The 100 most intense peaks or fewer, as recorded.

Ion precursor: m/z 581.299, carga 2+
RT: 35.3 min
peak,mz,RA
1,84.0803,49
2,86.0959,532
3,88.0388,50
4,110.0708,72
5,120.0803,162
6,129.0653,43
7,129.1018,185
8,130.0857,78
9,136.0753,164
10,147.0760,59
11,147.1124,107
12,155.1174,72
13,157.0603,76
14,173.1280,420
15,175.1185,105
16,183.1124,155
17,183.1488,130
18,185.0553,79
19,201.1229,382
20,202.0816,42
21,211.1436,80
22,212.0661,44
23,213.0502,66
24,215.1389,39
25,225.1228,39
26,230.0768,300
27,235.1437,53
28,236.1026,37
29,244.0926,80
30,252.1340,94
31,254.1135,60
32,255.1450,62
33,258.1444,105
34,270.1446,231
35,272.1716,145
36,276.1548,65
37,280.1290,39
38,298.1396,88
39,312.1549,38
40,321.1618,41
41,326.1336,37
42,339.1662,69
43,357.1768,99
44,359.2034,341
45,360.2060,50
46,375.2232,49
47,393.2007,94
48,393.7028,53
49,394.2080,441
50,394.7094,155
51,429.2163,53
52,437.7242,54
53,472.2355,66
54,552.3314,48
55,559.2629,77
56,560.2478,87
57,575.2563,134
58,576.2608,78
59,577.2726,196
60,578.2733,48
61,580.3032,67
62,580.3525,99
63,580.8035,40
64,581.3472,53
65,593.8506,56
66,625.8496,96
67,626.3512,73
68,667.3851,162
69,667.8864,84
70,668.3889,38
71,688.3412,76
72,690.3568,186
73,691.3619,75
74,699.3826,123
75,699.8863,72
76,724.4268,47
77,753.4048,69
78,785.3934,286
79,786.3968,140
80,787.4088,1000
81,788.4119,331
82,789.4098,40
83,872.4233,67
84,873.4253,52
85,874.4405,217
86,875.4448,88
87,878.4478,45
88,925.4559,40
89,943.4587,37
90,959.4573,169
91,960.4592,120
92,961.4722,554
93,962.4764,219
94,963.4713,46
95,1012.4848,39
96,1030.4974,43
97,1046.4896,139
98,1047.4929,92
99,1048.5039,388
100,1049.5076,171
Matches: {"LSSSPLW(diox)SPR": 0.90}
Modifications: dioxidation on W7 | Formula: C51H80N14O17 | Monoisotopic mass: 1160.5826 Da | Share of listed intensity explained: 57% | Bonds covered: 9 of 9 | Precursor neutral mass: 1160.583 Da | Stretches of unproven order: none
Labelled peaks: 787.41 [y6], 961.47 [y8], 86.10 [L/I immonium], 394.21 [y6 2+], 173.13 [a2], 1048.50 [y9], 201.12 [b2], 359.20 [y3], 788.41 [y6 M+1], 270.14 [b3-H2O], 962.48 [y8 M+1], 874.44 [y7], 577.27 [y4], 690.36 [y5], 1049.51 [y9 M+1], 394.71 [y6 2+ M+1], 183.11 [b2-H2O], 272.17 [y2], 183.15 [internal PL-CO], 175.12 [y1], 357.18 [b4-H2O], 875.44 [y7 M+1], 560.25 [y4-NH3], 211.14 [internal PL], 559.26 [y4-H2O], 691.36 [y5 M+1], 472.24 [b5], 255.15 [y2-NH3], 437.72 [y7 2+], 360.21 [y3 M+1], 578.27 [y4 M+1], 963.47 [y8 M+2], 1030.50 [y9-H2O], 789.41 [y6 M+2], 943.46 [y8-H2O]

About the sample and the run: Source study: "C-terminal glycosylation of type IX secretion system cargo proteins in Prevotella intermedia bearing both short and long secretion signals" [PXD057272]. Sample from Prevotella intermedia ATCC 25611 = DSM 20706. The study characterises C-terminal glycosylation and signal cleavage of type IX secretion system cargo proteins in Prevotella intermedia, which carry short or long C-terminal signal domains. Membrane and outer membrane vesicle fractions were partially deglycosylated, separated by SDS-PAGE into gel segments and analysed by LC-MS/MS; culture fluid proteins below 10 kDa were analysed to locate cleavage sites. The sample: strain: ATCC 25611; medium: brain-heart infusion and tryptic soy broth with hemin, vitamin K and cysteine; time: 24 h growth. Protein cleavage by trypsin. MS instrument: Orbitrap Fusion Lumos.